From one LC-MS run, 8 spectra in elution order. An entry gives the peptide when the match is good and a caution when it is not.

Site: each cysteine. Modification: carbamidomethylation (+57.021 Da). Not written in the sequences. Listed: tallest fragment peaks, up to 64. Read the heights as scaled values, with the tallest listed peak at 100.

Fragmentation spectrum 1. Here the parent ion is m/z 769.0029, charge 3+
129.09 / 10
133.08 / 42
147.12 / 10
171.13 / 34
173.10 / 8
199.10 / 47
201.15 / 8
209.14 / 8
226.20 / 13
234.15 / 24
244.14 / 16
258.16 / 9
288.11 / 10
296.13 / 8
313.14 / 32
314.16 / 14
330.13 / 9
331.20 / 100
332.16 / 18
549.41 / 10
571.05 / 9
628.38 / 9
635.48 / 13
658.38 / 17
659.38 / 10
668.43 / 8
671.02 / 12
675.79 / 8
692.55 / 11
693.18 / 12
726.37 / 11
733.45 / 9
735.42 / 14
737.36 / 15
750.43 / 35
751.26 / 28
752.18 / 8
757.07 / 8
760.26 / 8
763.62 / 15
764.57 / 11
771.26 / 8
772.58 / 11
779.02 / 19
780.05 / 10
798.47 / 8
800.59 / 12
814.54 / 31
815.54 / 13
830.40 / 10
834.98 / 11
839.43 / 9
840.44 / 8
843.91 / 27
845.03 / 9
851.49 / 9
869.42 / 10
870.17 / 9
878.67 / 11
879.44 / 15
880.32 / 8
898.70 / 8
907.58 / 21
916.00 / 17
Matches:
  DGDPKKEVSGLEEDGAEGCPTN as its M+1 isotope (prob. 99%)
Labelled peaks: 133.08 [y1]; 234.15 [y2]; 331.20 [y3]; 173.10 [b2]; 288.11 [b3]; 869.42 [b8]; 628.38 [b12 2+]; 693.18 [b13 2+]; 750.43 [b14 2+]; 779.02 [b15 2+]; 814.54 [b16 2+]; 907.58 [b18 2+]; 313.14 [y3-H2O]; 851.49 [b8-H2O]; 898.70 [b18-H2O 2+]

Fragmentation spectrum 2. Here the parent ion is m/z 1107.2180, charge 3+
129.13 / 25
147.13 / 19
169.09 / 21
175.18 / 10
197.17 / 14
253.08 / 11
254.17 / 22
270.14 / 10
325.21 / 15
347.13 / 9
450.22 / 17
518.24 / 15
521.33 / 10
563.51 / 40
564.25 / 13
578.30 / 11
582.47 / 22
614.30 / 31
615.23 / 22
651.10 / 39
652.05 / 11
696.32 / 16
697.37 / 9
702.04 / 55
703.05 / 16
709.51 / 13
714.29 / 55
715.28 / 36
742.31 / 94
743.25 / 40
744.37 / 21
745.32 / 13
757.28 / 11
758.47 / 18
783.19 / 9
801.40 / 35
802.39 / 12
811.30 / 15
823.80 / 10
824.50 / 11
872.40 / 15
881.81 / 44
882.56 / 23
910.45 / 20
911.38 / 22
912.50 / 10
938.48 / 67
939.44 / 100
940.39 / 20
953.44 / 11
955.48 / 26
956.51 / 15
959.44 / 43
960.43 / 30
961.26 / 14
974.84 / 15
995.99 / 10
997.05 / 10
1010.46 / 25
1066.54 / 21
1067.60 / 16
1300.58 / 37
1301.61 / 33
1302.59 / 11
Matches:
  LRQSEQPVKPVGPVMDDAAPEDSASPVSQQR as its M+1 isotope (prob. 99%)
Labelled peaks: 175.18 [y1]; 518.24 [y4]; 714.29 [y6]; 801.40 [y7]; 872.40 [y8]; 959.44 [y9]; 1300.58 [y12]; 270.14 [b2]; 614.30 [b5]; 742.31 [b6]; 938.48 [b8]; 1066.54 [b9]; 582.47 [b10 2+]; 758.47 [b14 2+]; 823.80 [b15 2+]; 881.81 [b16 2+]; 939.44 [b17 2+]; 1010.46 [b19 2+]; 696.32 [y6-H2O]; 253.08 [b2-NH3]; 910.45 [a8]; 974.84 [b18 2+ or y28 3+]; 743.25 [b6 M+1]; 802.39 [y7 M+1]; 960.43 [y9 M+1]; 1067.60 [b9 M+1]; 1301.61 [y12 M+1]

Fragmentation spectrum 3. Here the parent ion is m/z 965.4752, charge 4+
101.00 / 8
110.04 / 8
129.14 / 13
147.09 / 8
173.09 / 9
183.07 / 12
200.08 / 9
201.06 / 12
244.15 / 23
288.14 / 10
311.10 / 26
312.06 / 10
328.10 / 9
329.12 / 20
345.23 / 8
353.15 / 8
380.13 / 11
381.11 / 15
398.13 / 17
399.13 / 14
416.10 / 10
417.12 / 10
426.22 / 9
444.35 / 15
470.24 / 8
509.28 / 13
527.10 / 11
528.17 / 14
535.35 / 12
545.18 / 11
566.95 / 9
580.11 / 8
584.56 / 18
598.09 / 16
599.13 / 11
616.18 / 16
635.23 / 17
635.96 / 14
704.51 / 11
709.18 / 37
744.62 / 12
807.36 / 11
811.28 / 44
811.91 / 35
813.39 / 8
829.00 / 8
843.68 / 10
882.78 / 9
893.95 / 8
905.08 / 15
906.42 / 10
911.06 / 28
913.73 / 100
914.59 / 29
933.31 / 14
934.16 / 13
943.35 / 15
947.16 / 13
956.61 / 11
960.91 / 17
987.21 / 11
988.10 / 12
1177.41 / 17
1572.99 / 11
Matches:
  EAQSEAPPSAPDRANLLHFPSAQEEDKERPDVTPK as its M+2 isotope (prob. 90%)
Labelled peaks: 147.09 [y1]; 244.15 [y2]; 345.23 [y3]; 444.35 [y4]; 535.35 [y9 2+]; 913.73 [y16 2+]; 987.21 [y17 2+]; 1572.99 [y28 2+]; 201.06 [b2]; 101.00 [b2 2+]; 329.12 [b3]; 416.10 [b4]; 545.18 [b5]; 616.18 [b6]; 943.35 [b18 2+]; 129.14 [y1-H2O]; 328.10 [y3-NH3]; 426.22 [y4-H2O]; 183.07 [b2-H2O]; 311.10 [b3-H2O]; 398.13 [b4-H2O]; 527.10 [b5-H2O]; 528.17 [b5-NH3]; 173.09 [a2 or y3 2+]; 110.04 [immonium H]

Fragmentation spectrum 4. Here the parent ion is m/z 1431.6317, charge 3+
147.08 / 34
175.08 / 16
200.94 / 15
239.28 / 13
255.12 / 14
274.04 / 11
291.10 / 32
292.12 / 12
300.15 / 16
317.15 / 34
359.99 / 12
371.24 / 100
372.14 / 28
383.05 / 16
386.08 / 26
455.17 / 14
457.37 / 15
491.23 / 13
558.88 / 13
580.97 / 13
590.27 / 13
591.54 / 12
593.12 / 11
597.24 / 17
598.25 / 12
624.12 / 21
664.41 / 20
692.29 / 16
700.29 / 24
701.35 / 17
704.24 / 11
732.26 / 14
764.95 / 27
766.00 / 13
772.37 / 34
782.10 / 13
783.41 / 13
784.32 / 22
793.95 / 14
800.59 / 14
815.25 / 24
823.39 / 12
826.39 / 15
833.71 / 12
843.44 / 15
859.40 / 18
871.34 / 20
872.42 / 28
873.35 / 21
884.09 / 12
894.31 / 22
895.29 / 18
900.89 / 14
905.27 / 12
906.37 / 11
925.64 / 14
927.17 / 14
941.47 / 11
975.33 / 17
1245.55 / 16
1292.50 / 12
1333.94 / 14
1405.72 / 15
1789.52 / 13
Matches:
  RCPPLSCPQPVLTPGDCCPQCPDAPADCPQSGNMVPVR as its M+2 isotope (prob. 65%)
  RCPPLSCPQPVLTPGDCCPQCPDAPADCPQ(deam)SGNMVPVR as its M+1 isotope (prob. 20%)
Labelled peaks (best match): 175.08 [y1]; 274.04 [y2]; 371.24 [y3]; 772.37 [y7]; 859.40 [y8]; 317.15 [b2]; 871.34 [b7]; 597.24 [b10 2+]; 1292.50 [b11]; 1405.72 [b12]; 300.15 [b2-NH3]; 386.08 [a3]; 372.14 [y3 M+1]

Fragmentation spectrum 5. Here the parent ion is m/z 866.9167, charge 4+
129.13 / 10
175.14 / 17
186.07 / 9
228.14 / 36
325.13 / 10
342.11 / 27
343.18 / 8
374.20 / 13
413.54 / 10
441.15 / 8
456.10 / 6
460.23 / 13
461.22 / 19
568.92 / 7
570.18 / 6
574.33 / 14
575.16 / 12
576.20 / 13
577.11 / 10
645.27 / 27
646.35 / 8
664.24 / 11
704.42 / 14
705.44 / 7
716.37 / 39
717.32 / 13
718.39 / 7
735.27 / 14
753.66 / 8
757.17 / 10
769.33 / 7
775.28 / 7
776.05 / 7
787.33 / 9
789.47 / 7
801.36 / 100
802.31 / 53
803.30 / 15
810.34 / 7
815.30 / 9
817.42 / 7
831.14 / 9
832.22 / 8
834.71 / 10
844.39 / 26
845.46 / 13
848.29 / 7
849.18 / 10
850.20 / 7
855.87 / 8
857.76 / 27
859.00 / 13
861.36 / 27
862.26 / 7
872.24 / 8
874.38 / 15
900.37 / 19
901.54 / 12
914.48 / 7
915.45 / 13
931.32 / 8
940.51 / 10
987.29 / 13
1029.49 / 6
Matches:
  KIYCVACQELDSDVDKDN(deam)PALNAQAALSQAR (prob. 65%)
  KIYCVACQ(deam)ELDSDVDKDNPALNAQAALSQAR (prob. 15%)
  KIYCVACQELDSDVDKDNPALNAQAALSQAR as its M+1 isotope (prob. 10%)
  KIYCVACQELDSDVDKDNPALN(deam)AQAALSQAR (prob. 5%)
Labelled peaks (best match): 175.14 [y1]; 374.20 [y3]; 461.22 [y4]; 574.33 [y5]; 645.27 [y6]; 716.37 [y7]; 844.39 [y8]; 915.45 [y9]; 1029.49 [y10]; 664.24 [b5]; 735.27 [b6]; 228.14 [y2-H2O]; 845.46 [y8 M+1]

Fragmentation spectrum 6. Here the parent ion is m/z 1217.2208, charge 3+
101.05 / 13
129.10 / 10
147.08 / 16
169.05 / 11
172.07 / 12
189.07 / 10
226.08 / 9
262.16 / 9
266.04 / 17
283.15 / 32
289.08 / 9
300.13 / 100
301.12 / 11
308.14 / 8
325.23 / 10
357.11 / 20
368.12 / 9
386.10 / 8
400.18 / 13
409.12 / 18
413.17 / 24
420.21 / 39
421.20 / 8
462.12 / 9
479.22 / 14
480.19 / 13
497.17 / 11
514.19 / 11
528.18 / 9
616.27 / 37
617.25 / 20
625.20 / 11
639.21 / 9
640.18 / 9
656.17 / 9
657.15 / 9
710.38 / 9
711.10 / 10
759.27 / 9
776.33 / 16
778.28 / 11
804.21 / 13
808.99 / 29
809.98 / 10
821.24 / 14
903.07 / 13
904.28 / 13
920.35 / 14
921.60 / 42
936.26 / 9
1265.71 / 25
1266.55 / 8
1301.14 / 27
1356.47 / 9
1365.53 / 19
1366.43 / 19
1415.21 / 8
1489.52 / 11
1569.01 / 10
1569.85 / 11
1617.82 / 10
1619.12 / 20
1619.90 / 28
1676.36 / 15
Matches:
  NGQITCFVEACQ(deam)PAACPQPVKVEGACCPVCLK (prob. 45%)
  NGQITCFVEACQPAACPQ(deam)PVKVEGACCPVCLK (prob. 35%)
Labelled peaks (best match): 147.08 [y1]; 420.21 [y3]; 616.27 [y5]; 776.33 [y6]; 936.26 [y7]; 808.99 [y14 2+]; 921.60 [y16 2+]; 1265.71 [y22 2+]; 1301.14 [y23 2+]; 1365.53 [y24 2+]; 1415.21 [y25 2+]; 1569.01 [y27 2+]; 1619.12 [y28 2+]; 172.07 [b2]; 300.13 [b3]; 413.17 [b4]; 514.19 [b5]; 821.24 [b7]; 920.35 [b8]; 129.10 [y1-H2O]; 759.27 [y6-NH3]; 283.15 [b3-NH3]; 497.17 [b5-NH3]; 656.17 [b6-H2O]; 804.21 [b7-NH3]; 1489.52 [b13-NH3]; 421.20 [y3 M+1]

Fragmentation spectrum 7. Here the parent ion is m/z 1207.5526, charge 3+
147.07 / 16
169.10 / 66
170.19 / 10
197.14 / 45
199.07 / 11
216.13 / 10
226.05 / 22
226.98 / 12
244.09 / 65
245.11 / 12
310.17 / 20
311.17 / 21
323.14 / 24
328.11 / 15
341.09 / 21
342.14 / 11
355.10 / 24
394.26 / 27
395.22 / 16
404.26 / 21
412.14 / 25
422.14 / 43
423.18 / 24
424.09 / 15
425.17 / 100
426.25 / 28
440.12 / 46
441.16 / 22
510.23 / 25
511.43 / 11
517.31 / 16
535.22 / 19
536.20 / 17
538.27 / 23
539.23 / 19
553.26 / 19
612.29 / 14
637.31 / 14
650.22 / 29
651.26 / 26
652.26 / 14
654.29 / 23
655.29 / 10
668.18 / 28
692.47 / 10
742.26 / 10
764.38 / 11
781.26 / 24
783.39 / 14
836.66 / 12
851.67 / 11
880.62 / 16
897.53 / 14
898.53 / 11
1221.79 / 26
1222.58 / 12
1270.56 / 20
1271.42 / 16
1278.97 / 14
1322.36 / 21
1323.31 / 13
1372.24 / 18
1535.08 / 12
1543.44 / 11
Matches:
  ENPVLDIVSNPEQSAVEQGDS(ph)NSSFNEHLKEK (prob. 50%)
  ENPVLDIVSNPEQSAVEQGDSNSS(ph)FNEHLKEK (prob. 15%)
  ENPVLDIVSNPEQS(ph)AVEQGDSNSSFNEHLKEK (prob. 10%)
  ENPVLDIVSNPEQSAVEQGDSNS(ph)SFNEHLKEK (prob. 10%)
Labelled peaks (best match): 147.07 [y1]; 404.26 [y3]; 517.31 [y4]; 654.29 [y5]; 783.39 [y6]; 897.53 [y7]; 1270.56 [y22 2+]; 1535.08 [y27 2+]; 244.09 [b2]; 341.09 [b3]; 440.12 [b4]; 553.26 [b5]; 668.18 [b6]; 781.26 [b7]; 637.31 [y5-NH3]; 226.05 [b2-H2O]; 323.14 [b3-H2O]; 422.14 [b4-H2O]; 535.22 [b5-H2O]; 650.22 [b6-H2O]; 764.38 [b7-NH3]; 216.13 [a2]; 412.14 [a4]; 1221.79 [y21 2+ or y22-H3PO4 2+]; 655.29 [y5 M+1]

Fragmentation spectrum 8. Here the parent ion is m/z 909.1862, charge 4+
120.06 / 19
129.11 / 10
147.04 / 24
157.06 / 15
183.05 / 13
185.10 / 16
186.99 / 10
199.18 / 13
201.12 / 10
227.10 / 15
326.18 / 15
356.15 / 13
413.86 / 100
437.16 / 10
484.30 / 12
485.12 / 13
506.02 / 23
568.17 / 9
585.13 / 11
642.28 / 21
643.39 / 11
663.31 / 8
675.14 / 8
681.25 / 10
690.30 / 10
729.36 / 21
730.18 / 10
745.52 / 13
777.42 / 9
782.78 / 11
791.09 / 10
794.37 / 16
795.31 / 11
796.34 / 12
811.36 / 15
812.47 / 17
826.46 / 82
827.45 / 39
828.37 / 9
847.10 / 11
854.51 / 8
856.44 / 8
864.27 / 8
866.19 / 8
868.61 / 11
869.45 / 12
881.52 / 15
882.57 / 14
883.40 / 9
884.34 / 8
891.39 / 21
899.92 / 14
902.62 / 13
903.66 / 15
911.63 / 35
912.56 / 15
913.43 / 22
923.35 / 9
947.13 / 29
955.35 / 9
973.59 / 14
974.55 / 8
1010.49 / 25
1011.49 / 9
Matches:
  LLEPLDLSGGDEDEGEAAGGPRGDNASPSPSGTPLVR as its M+1 isotope (prob. 80%)
  LLEPLDLSGGDEDEGEAAGGPRGDN(deam)ASPSPSGTPLVR (prob. 10%)
Labelled peaks (best match): 484.30 [y4]; 642.28 [y6]; 729.36 [y7]; 826.46 [y8]; 413.86 [y8 2+]; 913.43 [y9]; 1010.49 [y10]; 854.51 [y17 2+]; 911.63 [y19 2+]; 227.10 [b2]; 356.15 [b3]; 681.25 [b6]; 794.37 [b7]; 881.52 [b8]; 157.06 [y1-H2O]; 663.31 [b6-H2O]; 199.18 [a2]; 947.13 [y20 2+ or y30 3+]; 643.39 [y6 M+1]; 730.18 [y7 M+1]; 827.45 [y8 M+1]; 1011.49 [y10 M+1]

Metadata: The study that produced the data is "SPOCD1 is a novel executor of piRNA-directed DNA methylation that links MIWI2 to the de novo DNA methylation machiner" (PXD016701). The specimen is from Mus musculus. The study asks how the piRNA-guided protein MIWI2 directs de novo DNA methylation of young transposable elements in male foetal germ cells. Anti-HA affinity purifications from foetal testes of mice carrying HA-tagged SPOCD1 were compared with the same purification from wild-type testes to find SPOCD1-associated proteins, with lysates treated with benzonase. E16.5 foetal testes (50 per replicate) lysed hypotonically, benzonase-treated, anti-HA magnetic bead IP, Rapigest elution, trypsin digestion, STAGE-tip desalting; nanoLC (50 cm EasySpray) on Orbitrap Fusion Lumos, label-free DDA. Proteolysis: trypsin. The measurements used Orbitrap Fusion Lumos as the mass spectrometer and HCD for fragmentation. The fragment scans are low resolution (about ±0.5 m/z).